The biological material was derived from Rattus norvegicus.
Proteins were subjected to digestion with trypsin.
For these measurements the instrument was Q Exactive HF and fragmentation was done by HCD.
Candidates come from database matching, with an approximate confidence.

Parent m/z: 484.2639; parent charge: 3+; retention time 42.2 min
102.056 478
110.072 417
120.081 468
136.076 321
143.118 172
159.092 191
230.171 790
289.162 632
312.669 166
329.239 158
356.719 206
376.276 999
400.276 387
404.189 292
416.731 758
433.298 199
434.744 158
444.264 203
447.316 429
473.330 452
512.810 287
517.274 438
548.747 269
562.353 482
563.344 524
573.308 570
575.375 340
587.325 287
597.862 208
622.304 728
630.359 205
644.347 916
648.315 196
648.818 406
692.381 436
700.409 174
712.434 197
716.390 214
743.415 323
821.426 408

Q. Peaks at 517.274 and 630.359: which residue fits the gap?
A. The distance between the peaks is 113.085, which fits the residue mass of leucine or isoleucine (L/I), 113.084.

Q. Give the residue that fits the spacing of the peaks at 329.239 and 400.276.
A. The gap comes to 71.037. The residue that fits is alanine (A), residue mass 71.037.

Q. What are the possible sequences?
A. (+229.16)-VAYEELLDNR (confidence 99%)

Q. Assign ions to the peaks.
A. 289.162 y2 | 404.189 y3 | 517.274 y4 | 630.359 y5 | 329.239 b1 | 400.276 b2 | 563.344 b3 | 692.381 b4 | 821.426 b5 | 102.056 immonium E | 136.076 immonium Y | 230.171 intact tag
Another precursor seems to contribute: (+229.16)-VDEAVAVLQAHQAK(+229.16) (4+, m/z 485.04): 376.276 y1 | 444.264 b2 | 447.316 y2 | 573.308 b3 | 575.375 y3 | 644.347 b4 | 712.434 y4 | 743.415 b5